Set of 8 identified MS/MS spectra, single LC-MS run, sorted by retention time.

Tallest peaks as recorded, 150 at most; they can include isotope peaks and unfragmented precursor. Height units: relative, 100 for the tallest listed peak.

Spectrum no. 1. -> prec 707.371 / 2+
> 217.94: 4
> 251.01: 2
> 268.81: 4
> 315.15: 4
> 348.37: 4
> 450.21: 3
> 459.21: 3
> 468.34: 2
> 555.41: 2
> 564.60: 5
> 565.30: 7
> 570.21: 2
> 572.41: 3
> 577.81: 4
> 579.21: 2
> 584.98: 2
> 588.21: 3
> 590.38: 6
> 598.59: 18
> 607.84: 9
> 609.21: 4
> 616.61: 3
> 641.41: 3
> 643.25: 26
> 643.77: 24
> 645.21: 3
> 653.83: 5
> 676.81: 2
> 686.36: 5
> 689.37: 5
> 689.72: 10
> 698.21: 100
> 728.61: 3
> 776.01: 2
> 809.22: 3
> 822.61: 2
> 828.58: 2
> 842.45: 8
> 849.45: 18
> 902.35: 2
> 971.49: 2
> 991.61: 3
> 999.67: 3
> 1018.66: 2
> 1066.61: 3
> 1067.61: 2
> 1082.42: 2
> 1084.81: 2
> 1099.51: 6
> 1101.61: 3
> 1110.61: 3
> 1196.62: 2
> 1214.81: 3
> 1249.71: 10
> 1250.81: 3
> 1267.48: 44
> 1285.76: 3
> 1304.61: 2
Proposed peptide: KADKENYPHIAK
ID confidence: 0.99
Interpreted peaks: 315.15 -> b3+, 450.21 -> y4-H2O+, 468.34 -> y4+, 565.30 -> y5+, 572.41 -> b5+, 598.59 -> b10++ or y10-H2O++, 607.84 -> y10++, 643.25 -> y11++, 686.36 -> b6+, 698.21 -> precursor-H2O++, 842.45 -> y7+, 849.45 -> b7+, 971.49 -> y8+, 1066.61 -> b9-NH3+, 1067.61 -> b9-NH3+ isotope, 1099.51 -> y9+, 1249.71 -> b11-H2O+, 1250.81 -> b11-H2O+ isotope, 1267.48 -> b11+, 1285.76 -> y11+

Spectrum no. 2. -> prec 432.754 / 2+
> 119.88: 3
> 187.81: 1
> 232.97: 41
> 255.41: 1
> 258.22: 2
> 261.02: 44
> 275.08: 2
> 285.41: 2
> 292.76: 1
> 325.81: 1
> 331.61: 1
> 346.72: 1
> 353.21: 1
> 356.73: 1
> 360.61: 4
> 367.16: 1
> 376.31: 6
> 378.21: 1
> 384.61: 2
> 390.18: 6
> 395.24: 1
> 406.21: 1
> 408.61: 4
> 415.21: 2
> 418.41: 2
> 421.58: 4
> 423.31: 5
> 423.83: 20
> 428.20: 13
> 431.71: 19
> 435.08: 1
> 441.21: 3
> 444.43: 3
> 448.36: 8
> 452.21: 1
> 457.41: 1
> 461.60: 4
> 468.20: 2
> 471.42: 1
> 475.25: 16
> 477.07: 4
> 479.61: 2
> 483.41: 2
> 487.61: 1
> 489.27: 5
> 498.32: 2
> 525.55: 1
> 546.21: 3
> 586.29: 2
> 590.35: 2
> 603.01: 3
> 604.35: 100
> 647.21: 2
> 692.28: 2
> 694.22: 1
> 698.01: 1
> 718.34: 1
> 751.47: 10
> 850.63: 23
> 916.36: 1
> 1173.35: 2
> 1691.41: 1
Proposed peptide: IFEVTGAK
ID confidence: 0.99
Interpreted peaks: 232.97 -> a2+, 261.02 -> b2+, 275.08 -> y3+, 390.18 -> b3+, 423.83 -> precursor-H2O++, 475.25 -> y5+, 489.27 -> b4+, 586.29 -> y6-H2O+, 590.35 -> b5+, 604.35 -> y6+, 647.21 -> b6+, 718.34 -> b7+, 751.47 -> y7+

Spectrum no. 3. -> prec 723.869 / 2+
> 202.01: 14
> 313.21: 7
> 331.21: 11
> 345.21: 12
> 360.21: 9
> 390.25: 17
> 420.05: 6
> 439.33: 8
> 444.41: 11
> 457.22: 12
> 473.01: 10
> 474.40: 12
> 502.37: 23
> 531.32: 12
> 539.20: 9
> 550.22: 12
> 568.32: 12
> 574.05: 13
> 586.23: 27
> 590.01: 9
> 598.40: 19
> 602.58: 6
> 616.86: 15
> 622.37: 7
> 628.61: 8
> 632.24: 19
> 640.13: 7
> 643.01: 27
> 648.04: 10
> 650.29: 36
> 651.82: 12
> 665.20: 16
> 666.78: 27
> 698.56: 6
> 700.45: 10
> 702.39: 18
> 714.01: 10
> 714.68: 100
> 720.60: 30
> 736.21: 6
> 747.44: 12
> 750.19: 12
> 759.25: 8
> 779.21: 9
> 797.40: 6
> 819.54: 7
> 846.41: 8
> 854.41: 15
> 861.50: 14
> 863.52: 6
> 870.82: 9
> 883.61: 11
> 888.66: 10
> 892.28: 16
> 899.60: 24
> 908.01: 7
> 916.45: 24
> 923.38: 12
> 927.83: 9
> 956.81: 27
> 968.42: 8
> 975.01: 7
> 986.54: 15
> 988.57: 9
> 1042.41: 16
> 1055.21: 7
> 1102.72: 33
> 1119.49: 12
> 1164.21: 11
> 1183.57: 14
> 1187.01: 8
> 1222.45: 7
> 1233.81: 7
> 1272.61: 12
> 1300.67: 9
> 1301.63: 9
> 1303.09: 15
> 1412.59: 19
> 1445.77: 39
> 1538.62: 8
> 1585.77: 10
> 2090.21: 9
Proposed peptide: TIEEINSEWVVK
ID confidence: 0.99
Interpreted peaks: 345.21 -> y3+, 473.01 -> b4+, 531.32 -> y4+, 568.32 -> b5-H2O+, 586.23 -> b5+, 616.86 -> y10++, 700.45 -> b6+, 714.68 -> precursor-H2O++, 747.44 -> y6+, 861.50 -> y7+, 916.45 -> b8+, 1102.72 -> b9+, 1183.57 -> b10-H2O+, 1300.67 -> b11+, 1301.63 -> b11+ isotope

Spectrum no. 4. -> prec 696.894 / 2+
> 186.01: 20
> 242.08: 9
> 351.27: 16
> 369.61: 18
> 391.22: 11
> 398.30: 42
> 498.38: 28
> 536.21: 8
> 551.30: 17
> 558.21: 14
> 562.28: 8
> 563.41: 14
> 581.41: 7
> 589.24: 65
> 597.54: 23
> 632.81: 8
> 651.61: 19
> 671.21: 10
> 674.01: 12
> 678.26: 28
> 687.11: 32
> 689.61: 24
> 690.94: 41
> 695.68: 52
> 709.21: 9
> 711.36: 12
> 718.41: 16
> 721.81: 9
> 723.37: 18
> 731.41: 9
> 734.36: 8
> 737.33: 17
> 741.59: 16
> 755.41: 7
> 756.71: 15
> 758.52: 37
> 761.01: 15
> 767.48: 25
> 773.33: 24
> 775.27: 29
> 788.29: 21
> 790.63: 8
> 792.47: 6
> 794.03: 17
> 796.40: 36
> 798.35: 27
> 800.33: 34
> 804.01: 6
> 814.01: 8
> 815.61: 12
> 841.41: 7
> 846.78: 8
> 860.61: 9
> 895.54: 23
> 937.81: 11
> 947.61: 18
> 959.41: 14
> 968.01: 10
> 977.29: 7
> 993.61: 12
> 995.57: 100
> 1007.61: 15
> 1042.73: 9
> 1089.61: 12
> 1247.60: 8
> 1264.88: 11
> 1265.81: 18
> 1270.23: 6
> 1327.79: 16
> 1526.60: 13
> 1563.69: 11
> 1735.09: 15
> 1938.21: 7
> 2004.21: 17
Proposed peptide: KLGVPGEDVFFGK
ID confidence: 0.99
Interpreted peaks: 351.27 -> y3+, 398.30 -> b4+, 498.38 -> y4+, 597.54 -> y5+, 632.81 -> y12++, 796.40 -> b8+, 841.41 -> y7+, 895.54 -> b9+, 995.57 -> y9+, 1042.73 -> b10+, 1247.60 -> y12-NH3+

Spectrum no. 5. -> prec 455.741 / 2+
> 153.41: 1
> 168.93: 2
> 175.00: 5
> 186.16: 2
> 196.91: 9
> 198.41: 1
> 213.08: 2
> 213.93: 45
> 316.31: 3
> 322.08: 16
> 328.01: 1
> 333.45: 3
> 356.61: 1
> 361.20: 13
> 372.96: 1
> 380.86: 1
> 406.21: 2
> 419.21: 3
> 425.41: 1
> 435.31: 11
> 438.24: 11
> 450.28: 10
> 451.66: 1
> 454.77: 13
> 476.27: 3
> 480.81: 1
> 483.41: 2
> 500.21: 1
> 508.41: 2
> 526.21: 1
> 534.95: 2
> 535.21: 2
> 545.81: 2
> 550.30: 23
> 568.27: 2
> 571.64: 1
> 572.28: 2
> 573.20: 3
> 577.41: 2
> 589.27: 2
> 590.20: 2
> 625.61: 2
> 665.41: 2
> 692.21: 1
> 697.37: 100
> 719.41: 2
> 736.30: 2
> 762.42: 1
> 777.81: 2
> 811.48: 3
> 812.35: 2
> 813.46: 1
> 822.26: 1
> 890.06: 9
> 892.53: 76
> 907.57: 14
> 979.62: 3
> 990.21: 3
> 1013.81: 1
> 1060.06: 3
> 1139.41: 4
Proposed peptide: VNFDIFR
ID confidence: 0.99
Interpreted peaks: 175.00 -> y1+, 213.93 -> b2+, 322.08 -> y2+, 361.20 -> b3+, 406.21 -> y6++, 435.31 -> y3+, 476.27 -> b4+, 550.30 -> y4+, 572.28 -> b5-NH3+, 589.27 -> b5+, 697.37 -> y5+, 736.30 -> b6+, 811.48 -> y6+, 812.35 -> y6+ isotope

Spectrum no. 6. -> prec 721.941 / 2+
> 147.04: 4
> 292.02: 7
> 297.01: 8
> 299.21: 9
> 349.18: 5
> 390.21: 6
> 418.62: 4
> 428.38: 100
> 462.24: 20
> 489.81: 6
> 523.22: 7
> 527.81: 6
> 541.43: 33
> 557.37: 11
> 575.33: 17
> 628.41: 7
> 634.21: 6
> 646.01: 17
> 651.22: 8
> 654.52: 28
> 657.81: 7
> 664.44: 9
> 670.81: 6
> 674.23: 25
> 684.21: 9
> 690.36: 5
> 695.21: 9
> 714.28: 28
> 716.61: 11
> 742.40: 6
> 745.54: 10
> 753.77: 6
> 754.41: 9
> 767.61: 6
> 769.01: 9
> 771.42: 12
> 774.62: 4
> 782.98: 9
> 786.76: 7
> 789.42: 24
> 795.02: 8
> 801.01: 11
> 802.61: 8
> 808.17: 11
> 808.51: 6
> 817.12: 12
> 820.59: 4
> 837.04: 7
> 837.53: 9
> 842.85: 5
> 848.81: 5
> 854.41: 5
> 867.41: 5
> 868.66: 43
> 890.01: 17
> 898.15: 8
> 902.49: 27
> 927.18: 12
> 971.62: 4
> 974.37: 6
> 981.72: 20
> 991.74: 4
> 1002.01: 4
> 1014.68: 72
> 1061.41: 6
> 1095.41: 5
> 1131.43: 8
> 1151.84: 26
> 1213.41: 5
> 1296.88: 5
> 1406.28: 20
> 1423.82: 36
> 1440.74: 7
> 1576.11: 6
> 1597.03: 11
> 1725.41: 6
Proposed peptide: YQGLIDVLIPIAK
ID confidence: 0.99
Interpreted peaks: 147.04 -> y1+, 349.18 -> b3+, 428.38 -> y4+, 462.24 -> b4+, 541.43 -> y5+, 557.37 -> b5-H2O+, 575.33 -> b5+, 654.52 -> y6+, 690.36 -> b6+, 771.42 -> b7-H2O+, 789.42 -> b7+, 868.66 -> y8+, 902.49 -> b8+, 981.72 -> y9+, 1151.84 -> y11+, 1296.88 -> b12+

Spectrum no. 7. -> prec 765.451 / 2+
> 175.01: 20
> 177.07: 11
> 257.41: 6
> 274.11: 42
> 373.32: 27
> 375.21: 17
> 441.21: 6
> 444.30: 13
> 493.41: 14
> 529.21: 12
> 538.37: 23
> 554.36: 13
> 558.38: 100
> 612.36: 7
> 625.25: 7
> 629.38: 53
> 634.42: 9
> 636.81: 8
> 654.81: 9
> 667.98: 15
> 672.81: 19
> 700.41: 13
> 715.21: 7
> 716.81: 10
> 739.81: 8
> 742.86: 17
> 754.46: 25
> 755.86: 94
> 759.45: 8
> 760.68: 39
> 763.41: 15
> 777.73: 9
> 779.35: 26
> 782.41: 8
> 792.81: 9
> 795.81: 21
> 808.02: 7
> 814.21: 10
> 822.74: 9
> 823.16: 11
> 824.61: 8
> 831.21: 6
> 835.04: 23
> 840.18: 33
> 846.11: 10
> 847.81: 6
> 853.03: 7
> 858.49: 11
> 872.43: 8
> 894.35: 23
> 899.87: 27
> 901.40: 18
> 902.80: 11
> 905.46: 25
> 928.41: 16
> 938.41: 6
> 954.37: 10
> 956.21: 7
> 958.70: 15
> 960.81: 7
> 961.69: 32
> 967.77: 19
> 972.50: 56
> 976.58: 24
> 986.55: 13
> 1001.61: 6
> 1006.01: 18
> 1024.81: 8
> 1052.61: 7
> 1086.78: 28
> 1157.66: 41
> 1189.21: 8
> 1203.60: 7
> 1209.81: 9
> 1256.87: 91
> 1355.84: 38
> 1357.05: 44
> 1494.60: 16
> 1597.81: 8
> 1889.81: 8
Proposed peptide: IVDLLAEFANAVVR
ID confidence: 0.99
Interpreted peaks: 175.01 -> y1+, 274.11 -> y2+, 373.32 -> y3+, 441.21 -> b4+, 444.30 -> y4+, 554.36 -> b5+, 558.38 -> y5+, 612.36 -> y6-NH3+, 629.38 -> y6+, 754.46 -> b7+, 759.45 -> y7-NH3+, 901.40 -> b8+, 905.46 -> y8+, 972.50 -> b9+, 976.58 -> y9+, 1157.66 -> b11+, 1256.87 -> b12+, 1355.84 -> b13+

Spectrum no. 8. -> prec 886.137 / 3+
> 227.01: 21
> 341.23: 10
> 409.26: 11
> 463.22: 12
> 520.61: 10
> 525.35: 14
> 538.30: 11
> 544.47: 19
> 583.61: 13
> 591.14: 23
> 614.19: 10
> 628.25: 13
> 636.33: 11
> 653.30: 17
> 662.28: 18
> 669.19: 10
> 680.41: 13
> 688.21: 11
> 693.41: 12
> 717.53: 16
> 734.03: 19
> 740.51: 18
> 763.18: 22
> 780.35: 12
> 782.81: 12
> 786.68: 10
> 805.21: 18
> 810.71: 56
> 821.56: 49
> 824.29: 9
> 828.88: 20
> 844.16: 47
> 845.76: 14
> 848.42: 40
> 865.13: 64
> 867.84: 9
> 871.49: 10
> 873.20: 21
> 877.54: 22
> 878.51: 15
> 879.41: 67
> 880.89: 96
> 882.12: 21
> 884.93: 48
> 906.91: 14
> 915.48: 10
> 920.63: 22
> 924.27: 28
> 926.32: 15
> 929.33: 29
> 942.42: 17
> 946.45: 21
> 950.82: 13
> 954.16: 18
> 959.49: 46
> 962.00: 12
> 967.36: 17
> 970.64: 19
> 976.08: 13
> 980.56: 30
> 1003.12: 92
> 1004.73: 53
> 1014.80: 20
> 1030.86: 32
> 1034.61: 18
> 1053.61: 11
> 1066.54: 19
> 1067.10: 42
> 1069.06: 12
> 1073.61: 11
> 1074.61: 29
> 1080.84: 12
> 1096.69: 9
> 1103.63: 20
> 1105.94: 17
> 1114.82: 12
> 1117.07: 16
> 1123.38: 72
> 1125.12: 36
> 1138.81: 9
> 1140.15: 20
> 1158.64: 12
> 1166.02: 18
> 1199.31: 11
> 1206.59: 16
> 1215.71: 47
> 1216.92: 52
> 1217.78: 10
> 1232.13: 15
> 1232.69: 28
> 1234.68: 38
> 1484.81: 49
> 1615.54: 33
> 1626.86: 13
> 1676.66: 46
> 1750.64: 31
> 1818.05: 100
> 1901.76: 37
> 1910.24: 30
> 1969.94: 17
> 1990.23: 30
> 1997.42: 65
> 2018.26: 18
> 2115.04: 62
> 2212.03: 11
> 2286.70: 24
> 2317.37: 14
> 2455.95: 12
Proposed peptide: ILNALQSVMDSVNDIHTVWLYPK
ID confidence: 0.99
Interpreted peaks: 227.01 -> b2+ or y2-NH3+, 341.23 -> b3+, 525.35 -> b5+, 653.30 -> b6+, 693.41 -> y11++ or b13++, 734.03 -> y12-H2O++, 740.51 -> b7+, 786.68 -> y13++, 810.71 -> y21+++, 821.56 -> b8-H2O+, 844.16 -> y14++, 848.42 -> y22+++, 926.32 -> b17++, 970.64 -> b9+, 976.08 -> b18++, 1066.54 -> y18++, 1069.06 -> b19++, 1123.38 -> y19++, 1158.64 -> y20++, 1215.71 -> y21++, 1484.81 -> y12+, 1750.64 -> b16+, 1818.05 -> y15+

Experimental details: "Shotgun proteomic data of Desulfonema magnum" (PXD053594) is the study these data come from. The analysed material came from Desulfonema magnum str. Montpellier. The sample: material: cells; medium: phenylacetate; extract: whole-cell lysate, in-solution tryptic digest (shotgun). Digestion protease: trypsin. The instrument was Bruker Daltonics amaZon series. Fragment tolerance: 0.5 m/z.